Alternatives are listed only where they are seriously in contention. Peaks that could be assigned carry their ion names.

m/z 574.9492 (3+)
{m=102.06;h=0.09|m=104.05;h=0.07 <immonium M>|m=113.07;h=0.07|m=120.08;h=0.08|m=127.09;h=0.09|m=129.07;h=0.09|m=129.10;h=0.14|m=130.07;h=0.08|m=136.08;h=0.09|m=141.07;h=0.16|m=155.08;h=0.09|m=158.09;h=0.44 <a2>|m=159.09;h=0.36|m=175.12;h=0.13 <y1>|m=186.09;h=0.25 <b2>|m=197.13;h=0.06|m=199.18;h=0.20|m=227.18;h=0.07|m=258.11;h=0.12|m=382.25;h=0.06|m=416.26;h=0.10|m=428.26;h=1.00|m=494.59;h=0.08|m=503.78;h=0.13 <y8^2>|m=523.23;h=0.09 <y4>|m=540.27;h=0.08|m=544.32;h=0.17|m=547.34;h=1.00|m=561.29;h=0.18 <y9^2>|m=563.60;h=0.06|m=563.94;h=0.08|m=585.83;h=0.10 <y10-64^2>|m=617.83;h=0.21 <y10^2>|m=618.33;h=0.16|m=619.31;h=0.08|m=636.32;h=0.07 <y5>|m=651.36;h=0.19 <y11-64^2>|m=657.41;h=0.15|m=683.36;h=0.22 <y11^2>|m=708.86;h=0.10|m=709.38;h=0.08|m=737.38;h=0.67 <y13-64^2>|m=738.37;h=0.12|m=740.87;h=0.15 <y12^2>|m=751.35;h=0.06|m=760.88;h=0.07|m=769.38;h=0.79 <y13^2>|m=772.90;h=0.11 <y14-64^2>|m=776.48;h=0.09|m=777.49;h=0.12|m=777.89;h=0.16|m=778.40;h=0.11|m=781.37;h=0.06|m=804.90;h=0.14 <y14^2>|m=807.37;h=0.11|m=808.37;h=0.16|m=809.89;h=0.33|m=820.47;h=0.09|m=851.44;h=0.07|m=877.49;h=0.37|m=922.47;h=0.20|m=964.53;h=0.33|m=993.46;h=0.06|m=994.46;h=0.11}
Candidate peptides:
#1 NAGDMIDRLTLSM(ox)NR: secure, 99%
Mods: oxidation on M13
Molecular formula: C68H119N23O25S2
Calculated mass: 1721.8189 Da
Explained intensity: 34%
Backbone bonds with an ion: 10 of 14
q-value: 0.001
Protein match: ATP synthase gamma chain (atpG, A0A1M6HNZ6)
Protein positions: 253-267
Precursor neutral mass: 1721.826 Da
Order not shown by the fragments: R8-T10, S12-N14

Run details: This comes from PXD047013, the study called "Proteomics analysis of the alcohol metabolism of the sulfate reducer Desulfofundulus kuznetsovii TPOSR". Sample species: Desulfofundulus sp. TPOSR. Digest: trypsin. The instrument in this experiment was Orbitrap Exploris 480; ions were fragmented by HCD.